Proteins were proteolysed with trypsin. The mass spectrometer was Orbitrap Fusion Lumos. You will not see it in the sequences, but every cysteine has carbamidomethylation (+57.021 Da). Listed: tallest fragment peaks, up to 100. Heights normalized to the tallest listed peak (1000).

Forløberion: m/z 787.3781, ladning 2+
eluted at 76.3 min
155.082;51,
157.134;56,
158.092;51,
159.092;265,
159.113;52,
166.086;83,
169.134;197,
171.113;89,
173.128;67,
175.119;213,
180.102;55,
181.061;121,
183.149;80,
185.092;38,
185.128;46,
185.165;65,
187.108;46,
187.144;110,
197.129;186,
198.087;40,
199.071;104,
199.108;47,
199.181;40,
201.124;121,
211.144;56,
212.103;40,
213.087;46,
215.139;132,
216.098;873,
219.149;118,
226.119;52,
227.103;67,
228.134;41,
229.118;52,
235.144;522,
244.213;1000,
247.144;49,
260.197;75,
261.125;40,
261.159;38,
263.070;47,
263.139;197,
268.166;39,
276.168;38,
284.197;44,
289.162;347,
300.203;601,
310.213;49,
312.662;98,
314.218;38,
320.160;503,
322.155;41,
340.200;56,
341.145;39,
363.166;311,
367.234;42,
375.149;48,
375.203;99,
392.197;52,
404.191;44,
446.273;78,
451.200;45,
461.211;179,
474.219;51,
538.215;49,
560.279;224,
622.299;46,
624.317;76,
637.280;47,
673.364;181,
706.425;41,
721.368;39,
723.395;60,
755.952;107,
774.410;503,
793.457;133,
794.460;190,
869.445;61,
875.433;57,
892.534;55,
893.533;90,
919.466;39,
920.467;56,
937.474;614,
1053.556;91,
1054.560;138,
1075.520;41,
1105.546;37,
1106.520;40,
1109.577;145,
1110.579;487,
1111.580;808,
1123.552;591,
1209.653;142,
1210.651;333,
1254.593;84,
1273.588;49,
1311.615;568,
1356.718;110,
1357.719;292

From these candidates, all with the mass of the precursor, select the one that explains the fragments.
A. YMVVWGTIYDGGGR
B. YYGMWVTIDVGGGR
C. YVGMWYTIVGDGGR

C
Series b and y, matched ions: 3 for A, 6 for B and 15 for C.

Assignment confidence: 99%
Assigned peaks: y1 +R at 175.119; y3 +GG at 289.162; y4 +D at 404.191; y5 +G at 461.211; y6 +V at 560.279; y7 +I at 673.364; y8 +T at 774.410; y9 +Y at 937.474; y10 +W at 1123.552; y11 +M at 1254.593; y12 +G at 1311.615; b2 +YV at 263.139; b3 +G at 320.160; b4 +M at 451.200; b5 +W at 637.280; y1-NH3 at 158.092; y9-H2O at 919.466; y10-H2O at 1105.546; y10-NH3 at 1106.520; a2 at 235.144; internal-GMW at 375.149; internal-VGMW at 474.219; internal-GMWY at 538.215; immonium W at 159.092
Further peaks fit a co-eluting peptide: SQFVGCVSFLGLTR (2+), giving b2 at 216.098; y2 at 276.168; b3 at 363.166; y4 at 446.273; y6 at 706.425; y7 at 793.457; y10 at 1109.577